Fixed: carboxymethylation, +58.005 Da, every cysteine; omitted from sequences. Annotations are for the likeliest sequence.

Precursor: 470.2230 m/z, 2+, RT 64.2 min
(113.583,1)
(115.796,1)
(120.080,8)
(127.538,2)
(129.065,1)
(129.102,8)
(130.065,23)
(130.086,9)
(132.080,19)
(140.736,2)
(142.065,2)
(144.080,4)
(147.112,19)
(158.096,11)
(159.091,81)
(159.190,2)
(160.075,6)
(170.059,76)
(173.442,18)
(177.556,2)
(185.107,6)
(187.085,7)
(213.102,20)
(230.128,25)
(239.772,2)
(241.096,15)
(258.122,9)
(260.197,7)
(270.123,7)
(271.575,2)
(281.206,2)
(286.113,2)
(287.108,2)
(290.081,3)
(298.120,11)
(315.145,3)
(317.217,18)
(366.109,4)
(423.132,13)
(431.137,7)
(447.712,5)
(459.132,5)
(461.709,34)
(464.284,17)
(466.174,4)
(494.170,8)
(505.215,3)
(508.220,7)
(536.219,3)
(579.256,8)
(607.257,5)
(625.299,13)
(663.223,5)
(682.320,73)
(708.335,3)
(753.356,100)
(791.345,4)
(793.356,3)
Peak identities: y7 at 753.356 | immonium W at 159.091 | y6 at 682.320 | precursor-NH3^2+ at 461.709 | a2 at 230.128 | y1 at 147.112 | y3 at 317.217 | y4 at 464.284 | y5 at 625.299 | int GCFG at 423.132 | b2 at 258.122 | y1-NH3 at 130.086 | y1-H2O at 129.102 | immonium F at 120.080 | y2 at 260.197 | int GCF at 366.109 | b3 at 315.145 | int AGC at 290.081 | int AG at 129.065
Candidate: WAGCFGIK, probability 0.99
Precursor mass error: -0.6 ppm
Matched intensity: 58%
Protein: SPARC (SPARC, P09486)
Location: 286-293
Termini: one end was not made by the enzyme

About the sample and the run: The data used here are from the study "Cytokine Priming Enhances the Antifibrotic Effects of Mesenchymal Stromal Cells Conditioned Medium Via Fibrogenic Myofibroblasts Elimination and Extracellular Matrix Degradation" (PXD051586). The sample material stems from Homo sapiens. Conditioned medium concentrated on 3 kDa filters, protein quantified by Bradford, trypsin digestion; label-free LC-MS/MS on Ultimate 3000 HPLC with Orbitrap Fusion; Mascot search against human SwissProt. Recorded for this sample: strain: adipose-derived mesenchymal stromal cells; material: conditioned medium; treatment: none (resting); extract: proteins retained on 3 kDa filter. The protease here was trypsin. What were the spectra measured on? Orbitrap Fusion.